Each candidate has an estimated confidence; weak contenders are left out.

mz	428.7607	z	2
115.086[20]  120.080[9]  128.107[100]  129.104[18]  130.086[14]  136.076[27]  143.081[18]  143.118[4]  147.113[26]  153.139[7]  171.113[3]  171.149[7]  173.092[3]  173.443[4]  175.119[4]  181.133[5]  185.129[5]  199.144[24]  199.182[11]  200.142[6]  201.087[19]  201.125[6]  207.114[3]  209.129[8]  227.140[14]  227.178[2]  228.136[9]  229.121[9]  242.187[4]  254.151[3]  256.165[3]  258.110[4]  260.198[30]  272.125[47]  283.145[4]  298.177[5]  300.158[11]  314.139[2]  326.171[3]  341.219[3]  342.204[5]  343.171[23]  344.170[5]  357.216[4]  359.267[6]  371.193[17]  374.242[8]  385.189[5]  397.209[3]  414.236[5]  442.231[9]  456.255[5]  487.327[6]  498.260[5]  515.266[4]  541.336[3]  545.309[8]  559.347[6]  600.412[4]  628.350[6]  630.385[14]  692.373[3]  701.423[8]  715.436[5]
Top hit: (ac)-LAAEAVIK [good]
Mods: acetylation on the N-terminus; Formula: C39H69N9O12; Precursor mass error: +0.3 ppm; Backbone bonds with an ion: 6 of 7; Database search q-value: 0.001; Protein: FAD dependent oxidoreductase (fixC, D5REM2); Location: 327-334; Organism: Fusobacterium nucleatum; Order taken from the database: E4-A5
Labelled peaks:
  128.107 a1+
  129.104 y1-H2O+
  130.086 y1-NH3+
  147.113 y1+
  199.144 a2+
  209.129 b2-H2O+
  227.140 b2+
  242.187 y2-H2O+
  260.198 y2+
  272.125 int(AAE)
  298.177 b3+
  300.158 int(EAV)
  359.267 y3+
  371.193 int(AEAV)
  498.260 b5+
  541.336 y5-H2O+
  559.347 y5+
  630.385 y6+
  701.423 y7+

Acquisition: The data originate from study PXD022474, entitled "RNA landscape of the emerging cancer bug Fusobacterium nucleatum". In terms of species, the sample is from Fusobacterium nucleatum subsp. nucleatum ATCC 23726. Recorded for this sample: strain: ATCC 23726. Enzyme used for proteolysis: trypsin. Which instrument and fragmentation? Orbitrap Fusion and HCD.